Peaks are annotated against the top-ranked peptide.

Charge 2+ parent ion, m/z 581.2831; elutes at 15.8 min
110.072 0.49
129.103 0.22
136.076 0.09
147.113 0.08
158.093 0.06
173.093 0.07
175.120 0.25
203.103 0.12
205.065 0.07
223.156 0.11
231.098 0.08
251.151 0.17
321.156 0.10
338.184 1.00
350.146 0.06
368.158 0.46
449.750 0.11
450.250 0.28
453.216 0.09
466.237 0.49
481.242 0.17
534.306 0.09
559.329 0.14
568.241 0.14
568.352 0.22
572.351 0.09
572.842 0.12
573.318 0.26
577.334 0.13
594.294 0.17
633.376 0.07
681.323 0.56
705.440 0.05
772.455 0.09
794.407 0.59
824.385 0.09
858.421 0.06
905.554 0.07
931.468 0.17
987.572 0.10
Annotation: y1 +R at 175.12, y2 +Y at 338.18, y3 +D at 453.22, y4 +D at 568.24, y5 +I at 681.32, y6 +L at 794.41, y7 +H at 931.47, y7^2 at 466.24, b2 +TE at 231.10, b3 +H at 368.16, b4 +L at 481.24, b7 +IDD at 824.39, y1-NH3 at 158.09, y2-NH3 at 321.16, b3-H2O at 350.15, a2 at 203.10, internal-HL-CO at 223.16, internal-HL at 251.15, Imm-H at 110.07, Imm-Y at 136.08
Sequences that fit:
1. TEHLIDDYR - 99%
PTMs: none
Formula: C50H76N14O18
Mass error: +4.7 ppm
Bond coverage: 7 of 8
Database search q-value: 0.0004
Precursor neutral mass: 1160.552 Da
Termini: one end was not made by the enzyme
Residues whose order the peaks leave open: T1-E2

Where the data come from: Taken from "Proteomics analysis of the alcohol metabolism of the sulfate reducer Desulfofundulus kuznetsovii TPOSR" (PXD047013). Material from Desulfofundulus sp. TPOSR was analysed. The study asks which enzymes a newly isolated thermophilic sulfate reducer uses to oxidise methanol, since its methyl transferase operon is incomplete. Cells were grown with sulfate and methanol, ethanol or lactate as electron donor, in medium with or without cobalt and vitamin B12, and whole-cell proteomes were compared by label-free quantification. The peptides come from proteins digested with trypsin. Peptides were fragmented with HCD and the spectra were recorded on Orbitrap Exploris 480.